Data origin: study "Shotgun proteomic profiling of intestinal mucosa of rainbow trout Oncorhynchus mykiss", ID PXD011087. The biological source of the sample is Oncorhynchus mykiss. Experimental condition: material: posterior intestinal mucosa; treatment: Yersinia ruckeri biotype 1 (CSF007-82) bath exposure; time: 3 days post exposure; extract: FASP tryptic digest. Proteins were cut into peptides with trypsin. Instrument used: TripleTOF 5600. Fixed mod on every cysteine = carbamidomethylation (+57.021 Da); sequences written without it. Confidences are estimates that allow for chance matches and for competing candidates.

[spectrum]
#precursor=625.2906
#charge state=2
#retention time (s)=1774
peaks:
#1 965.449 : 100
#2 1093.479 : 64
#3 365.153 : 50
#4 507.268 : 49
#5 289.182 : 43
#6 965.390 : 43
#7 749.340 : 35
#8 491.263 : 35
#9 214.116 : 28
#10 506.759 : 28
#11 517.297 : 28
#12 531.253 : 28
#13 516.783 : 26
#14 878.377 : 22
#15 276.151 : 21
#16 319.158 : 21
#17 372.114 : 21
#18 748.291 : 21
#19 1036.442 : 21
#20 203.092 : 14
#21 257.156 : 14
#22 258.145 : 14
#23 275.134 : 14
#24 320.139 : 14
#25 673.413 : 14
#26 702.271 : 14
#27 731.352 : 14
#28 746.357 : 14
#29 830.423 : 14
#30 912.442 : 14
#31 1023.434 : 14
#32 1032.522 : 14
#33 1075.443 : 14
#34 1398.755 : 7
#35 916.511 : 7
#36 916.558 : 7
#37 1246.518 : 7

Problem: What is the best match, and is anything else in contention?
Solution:
  GVGASEEEMAAAK | confident

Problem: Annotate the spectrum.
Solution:
  214.116 b3+
  289.182 y3+
  491.263 y5+
  731.352 y7-H2O+
  749.340 y7+
  878.377 y8+
  1036.442 y10+
  1075.443 y11-H2O+
  1093.479 y11+